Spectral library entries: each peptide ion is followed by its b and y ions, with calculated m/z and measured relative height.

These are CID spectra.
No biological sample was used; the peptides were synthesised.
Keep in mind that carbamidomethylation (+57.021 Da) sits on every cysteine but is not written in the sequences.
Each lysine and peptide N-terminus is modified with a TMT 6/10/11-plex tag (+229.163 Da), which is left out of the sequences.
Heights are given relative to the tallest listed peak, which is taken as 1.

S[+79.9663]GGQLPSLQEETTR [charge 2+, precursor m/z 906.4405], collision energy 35
  (377.214; 0.07) <y3>
  (397.169; 0.09) <b1>
  (454.190; 0.01) <b2>
  (506.257; 0.12) <y4>
  (511.211; 0.04) <b3>
  (530.767; 0.04) <y9++>
  (587.309; 0.02) <y10++>
  (635.299; 0.06) <y5>
  (639.270; 0.20) <b4>
  (679.849; 0.03) <y12++>
  (708.360; 0.02) <y13++>
  (752.354; 0.57) <b5>
  (763.358; 0.11) <y6>
  (849.407; 0.27) <b6>
  (876.442; 0.33) <y7>
  (936.439; 0.02) <b7>
  (963.474; 0.04) <y8>
  (1049.523; 0.02) <b8>
  (1060.527; 1.00) <y9>
  (1173.611; 0.23) <y10>
  (1177.582; 0.07) <b9>
  (1301.670; 0.03) <y11>
  (1306.624; 0.06) <b10>
  (1358.691; 0.03) <y12>
  (1415.713; 0.23) <y13>
  (1435.667; 0.06) <b11>
  (1637.762; 0.03) <b13>

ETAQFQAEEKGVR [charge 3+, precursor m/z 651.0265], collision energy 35
  (331.209; 0.16) <y3>
  (344.737; 0.42) <y4++>
  (359.213; 0.23) <b1>
  (409.258; 0.45) <y5++>
  (460.260; 0.13) <b2>
  (473.780; 0.06) <y6++>
  (509.298; 0.10) <y7++>
  (531.298; 0.29) <b3>
  (573.327; 0.06) <y8++>
  (659.356; 0.68) <b4>
  (688.467; 0.10) <y4>
  (710.891; 0.16) <y10++>
  (746.409; 0.32) <y11++>
  (796.933; 1.00) <y12++>
  (806.425; 0.26) <b5>
  (810.935; 0.39) <b10++>
  (817.509; 0.10) <y5>
  (839.446; 0.35) <b11++>
  (888.980; 0.74) <b12++>
  (934.483; 0.16) <b6>
  (946.552; 0.13) <y6>
  (1005.520; 0.06) <b7>
  (1017.589; 0.16) <y7>
  (1134.563; 0.19) <b8>
  (1145.648; 0.06) <y8>
  (1263.605; 0.19) <b9>
  (1292.716; 0.03) <y9>

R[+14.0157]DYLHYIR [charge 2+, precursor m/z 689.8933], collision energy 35
  (288.203; 0.06) <y2>
  (294.666; 0.07) <y4++>
  (351.208; 0.02) <y5++>
  (396.234; 0.14) <b4++>
  (400.287; 0.39) <b1>
  (432.740; 0.03) <y6++>
  (451.266; 0.39) <y3>
  (464.764; 1.00) <b5++>
  (490.253; 0.03) <y7++>
  (515.314; 0.65) <b2>
  (546.295; 0.94) <b6++>
  (588.325; 0.45) <y4>
  (602.837; 0.59) <b7++>
  (678.377; 0.10) <b3>
  (701.409; 0.09) <y5>
  (791.461; 0.21) <b4>
  (864.473; 1.00) <y6>
  (928.520; 0.23) <b5>
  (979.500; 0.71) <y7>
  (1091.583; 0.21) <b6>
  (1204.668; 0.63) <b7>

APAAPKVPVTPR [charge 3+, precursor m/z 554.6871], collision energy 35
  (175.119; 0.01) <y1>
  (272.172; 0.03) <y2>
  (301.207; 0.20) <b1>
  (373.219; 0.01) <y3>
  (469.297; 0.04) <b3>
  (497.826; 0.15) <b6++>
  (540.334; 0.70) <b4>
  (547.360; 0.23) <b7++>
  (561.863; 0.11) <y8++>
  (569.341; 0.14) <y5>
  (597.382; 0.06) <y9++>
  (632.901; 0.03) <y10++>
  (645.421; 0.15) <b9++>
  (668.409; 0.04) <y6>
  (681.427; 1.00) <y11++>
  (695.945; 0.21) <b10++>
  (744.471; 0.03) <b11++>
  (1122.720; 0.03) <y8>

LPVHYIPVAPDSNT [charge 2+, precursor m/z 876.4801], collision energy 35
  (343.254; 0.03) <b1>
  (525.321; 0.02) <b7++>
  (533.220; 0.30) <y5>
  (539.375; 0.04) <b3>
  (574.855; 0.04) <b8++>
  (604.257; 0.19) <y6>
  (610.374; 0.08) <b9++>
  (656.830; 0.01) <y12++>
  (658.900; 0.01) <b10++>
  (676.434; 0.07) <b4>
  (716.414; 0.08) <b11++>
  (759.930; 0.04) <b12++>
  (800.378; 0.66) <y8>
  (816.951; 0.15) <b13++>
  (839.498; 0.22) <b5>
  (913.463; 0.05) <y9>
  (952.582; 1.00) <b6>
  (1049.635; 0.01) <b7>
  (1076.526; 0.01) <y10>
  (1148.703; 0.27) <b8>
  (1213.585; 0.02) <y11>
  (1219.740; 0.44) <b9>
  (1409.706; 0.03) <y13>

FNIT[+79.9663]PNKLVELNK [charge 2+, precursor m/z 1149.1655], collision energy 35
  (376.276; 0.04) <y1>
  (377.239; 0.04) <b1>
  (490.319; 0.04) <y2>
  (491.282; 0.10) <b2>
  (603.403; 0.09) <y3>
  (604.366; 0.08) <b3>
  (732.445; 0.08) <y4>
  (733.912; 0.02) <b8++>
  (756.979; 0.08) <y9++>
  (783.446; 0.01) <b9++>
  (785.380; 0.01) <b4>
  (831.514; 0.07) <y5>
  (847.486; 0.01) <y10++>
  (904.028; 0.03) <y11++>
  (944.598; 0.08) <y6>
  (961.050; 0.03) <y12++>
  (961.531; 0.09) <b12++>
  (996.475; 0.02) <b6>
  (1301.856; 0.05) <y7>
  (1353.733; 0.02) <b7>
  (1415.899; 0.01) <y8>
  (1466.817; 0.03) <b8>
  (1512.951; 1.00) <y9>
  (1565.886; 0.03) <b9>
  (1693.965; 0.01) <y10>
  (1694.928; 0.03) <b10>
  (1807.049; 0.02) <y11>
  (1808.012; 0.01) <b11>
  (1922.055; 0.02) <b12>

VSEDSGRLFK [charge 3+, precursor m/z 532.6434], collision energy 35
  (329.239; 0.04) <b1>
  (376.276; 0.08) <y1>
  (396.768; 0.01) <y4++>
  (416.271; 0.02) <b2>
  (425.279; 0.01) <y5++>
  (468.795; 1.00) <y6++>
  (480.751; 0.06) <b7++>
  (526.309; 0.04) <y7++>
  (545.313; 0.06) <b3>
  (634.346; 0.08) <y9++>
  (636.428; 0.10) <y3>
  (660.340; 0.69) <b4>
  (747.372; 0.02) <b5>
  (804.394; 0.01) <b6>

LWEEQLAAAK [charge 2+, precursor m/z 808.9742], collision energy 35
  (343.254; 0.51) <b1>
  (376.276; 0.56) <y1>
  (447.313; 0.60) <y2>
  (518.350; 0.76) <y3>
  (529.334; 0.03) <b2>
  (589.387; 1.00) <y4>
  (658.376; 0.78) <b3>
  (702.471; 0.54) <y5>
  (830.530; 0.40) <y6>
  (915.477; 0.75) <b5>
  (959.572; 0.65) <y7>
  (1028.561; 0.74) <b6>
  (1088.615; 0.52) <y8>
  (1099.599; 0.72) <b7>
  (1170.636; 0.57) <b8>
  (1241.673; 0.40) <b9>
  (1274.694; 0.80) <y9>

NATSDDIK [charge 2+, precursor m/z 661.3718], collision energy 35
  (344.213; 0.14) <b1>
  (376.276; 0.31) <y1>
  (415.250; 0.12) <b2>
  (489.360; 1.00) <y2>
  (516.298; 0.10) <b3>
  (603.330; 0.06) <b4>
  (604.387; 0.37) <y3>
  (718.357; 0.39) <b5>
  (719.414; 0.07) <y4>
  (806.446; 0.12) <y5>
  (833.384; 0.93) <b6>
  (907.493; 0.15) <y6>
  (946.468; 0.26) <b7>
  (978.531; 0.10) <y7>

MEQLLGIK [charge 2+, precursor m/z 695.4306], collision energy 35
  (361.211; 0.22) <b1>
  (376.276; 0.63) <y1>
  (489.360; 0.21) <y2>
  (490.253; 0.57) <b2>
  (546.381; 1.00) <y3>
  (618.312; 0.59) <b3>
  (659.465; 0.64) <y4>
  (731.396; 0.73) <b4>
  (772.549; 0.32) <y5>
  (844.480; 0.67) <b5>
  (900.608; 0.36) <y6>
  (901.501; 0.64) <b6>
  (1014.586; 0.40) <b7>
  (1029.651; 0.33) <y7>

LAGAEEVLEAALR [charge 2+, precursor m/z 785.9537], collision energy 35
  (288.203; 0.02) <y2>
  (343.254; 0.46) <b1>
  (359.240; 0.03) <y3>
  (386.240; 0.07) <y7++>
  (414.291; 0.28) <b2>
  (430.277; 0.54) <y4>
  (471.313; 0.19) <b3>
  (515.282; 0.01) <y9++>
  (542.350; 0.24) <b4>
  (559.320; 0.09) <y5>
  (671.393; 0.37) <b5>
  (672.404; 0.21) <y6>
  (771.472; 0.32) <y7>
  (800.435; 0.51) <b6>
  (899.504; 0.54) <b7>
  (900.515; 0.45) <y8>
  (1012.588; 0.29) <b8>
  (1029.557; 0.30) <y9>
  (1100.595; 0.15) <y10>
  (1141.630; 0.54) <b9>
  (1157.616; 0.62) <y11>
  (1212.667; 0.20) <b10>
  (1228.653; 1.00) <y12>
  (1283.704; 0.22) <b11>
  (1396.788; 0.17) <b12>

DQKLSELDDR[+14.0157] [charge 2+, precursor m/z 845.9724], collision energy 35
  (304.162; 0.70) <y2>
  (345.197; 0.15) <b1>
  (419.188; 0.02) <y3>
  (473.256; 0.70) <b2>
  (515.818; 0.02) <b5++>
  (532.273; 0.12) <y4>
  (580.340; 0.03) <b6++>
  (609.848; 0.09) <y8++>
  (636.882; 0.05) <b7++>
  (661.315; 0.04) <y5>
  (673.878; 0.62) <y9++>
  (694.395; 0.23) <b8++>
  (748.347; 0.07) <y6>
  (751.909; 0.31) <b9++>
  (830.514; 0.38) <b3>
  (861.431; 0.05) <y7>
  (943.598; 0.14) <b4>
  (1030.630; 0.05) <b5>
  (1159.672; 0.24) <b6>
  (1218.689; 0.07) <y8>
  (1272.756; 0.10) <b7>
  (1346.748; 0.06) <y9>
  (1387.783; 1.00) <b8>
  (1502.810; 0.54) <b9>

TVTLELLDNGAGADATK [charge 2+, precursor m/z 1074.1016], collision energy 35
  (331.218; 0.06) <b1>
  (376.276; 0.15) <y1>
  (430.286; 0.14) <b2>
  (477.323; 0.11) <y2>
  (531.334; 0.23) <b3>
  (548.361; 0.73) <y3>
  (644.418; 0.23) <b4>
  (663.387; 0.15) <y4>
  (734.425; 0.07) <y5>
  (773.461; 0.81) <b5>
  (791.446; 0.35) <y6>
  (859.462; 0.02) <y15++>
  (862.483; 0.14) <y7>
  (886.545; 0.73) <b6>
  (919.505; 0.37) <y8>
  (999.629; 0.52) <b7>
  (1033.548; 1.00) <y9>
  (1114.656; 0.92) <b8>
  (1148.574; 0.53) <y10>
  (1228.699; 0.19) <b9>
  (1261.659; 0.37) <y11>
  (1285.720; 0.13) <b10>
  (1356.757; 0.23) <b11>
  (1374.743; 0.32) <y12>
  (1413.779; 0.07) <b12>
  (1484.816; 0.11) <b13>
  (1503.785; 0.19) <y13>
  (1599.843; 0.34) <b14>
  (1616.869; 0.09) <y14>
  (1670.880; 0.05) <b15>
  (1717.917; 0.12) <y15>
  (1771.927; 0.05) <b16>
  (1816.985; 0.04) <y16>